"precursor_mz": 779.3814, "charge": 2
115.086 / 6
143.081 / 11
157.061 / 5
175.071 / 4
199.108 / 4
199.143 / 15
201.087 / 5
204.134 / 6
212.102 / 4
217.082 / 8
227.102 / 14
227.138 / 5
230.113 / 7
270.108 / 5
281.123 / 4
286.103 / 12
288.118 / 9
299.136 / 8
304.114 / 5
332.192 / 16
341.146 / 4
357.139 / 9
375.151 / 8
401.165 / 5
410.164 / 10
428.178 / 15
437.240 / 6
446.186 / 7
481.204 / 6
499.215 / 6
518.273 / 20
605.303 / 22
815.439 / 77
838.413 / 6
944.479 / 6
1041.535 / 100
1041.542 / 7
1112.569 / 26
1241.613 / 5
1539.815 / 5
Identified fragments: 204.134 y2; 332.192 y4; 518.273 y5; 605.303 y6; 815.439 y8; 944.479 y9; 1041.535 y10; 1112.569 y11; 1241.613 y12; 143.081 b2; 230.113 b3; 446.186 b5; 212.102 b3-H2O; 299.136 b4-H2O; 428.178 b5-H2O; 499.215 b6-H2O; 115.086 a2; 157.061 internal-SS-H2O; 175.071 internal-SS; 199.108 internal-PE-CO; 201.087 internal-EA; 217.082 internal-SE; 227.102 internal-PE; 270.108 internal-SEA-H2O; 286.103 internal-SSE-H2O; 288.118 internal-SEA; 304.114 internal-SSE; 375.151 internal-ASSE; 437.240 internal-PEPL
Peptide call: AASSEAPEPLSWGAGK (confidence 0.99)
Elemental formula: C68H104N18O24; Calculated monoisotopic mass: 1556.7471 Da; Share of listed intensity explained: 85%; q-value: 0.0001

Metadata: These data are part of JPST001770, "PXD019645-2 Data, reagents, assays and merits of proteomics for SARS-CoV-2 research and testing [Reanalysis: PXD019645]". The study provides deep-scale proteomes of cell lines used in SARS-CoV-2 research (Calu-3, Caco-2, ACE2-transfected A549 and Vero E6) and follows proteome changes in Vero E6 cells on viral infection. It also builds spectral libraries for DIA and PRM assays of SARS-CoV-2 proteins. The proteins had been digested by trypsin. Spectra from Orbitrap Fusion Lumos.